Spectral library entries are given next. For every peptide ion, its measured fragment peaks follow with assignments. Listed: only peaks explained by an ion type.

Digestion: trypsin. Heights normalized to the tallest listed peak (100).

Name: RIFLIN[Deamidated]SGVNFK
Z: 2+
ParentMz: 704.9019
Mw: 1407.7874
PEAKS
120.081[100.0] = immonium F
129.102[52.2] = y1-H2O
130.086[23.5] = y1-NH3
147.113[45.9] = y1
294.181[23.5] = y2
391.201[11.1] = y3-NH3
408.224[8.0] = y3
530.343[5.1] = b4
615.430[14.0] = a5
643.427[24.8] = b5
651.347[13.1] = y6
749.345[4.2] = y7-NH3
758.459[39.6] = b6
766.373[5.1] = y7
902.500[18.1] = b8
973.586[13.2] = a9
1001.572[13.8] = b9
1115.615[34.7] = b10
Match confidence: 0.99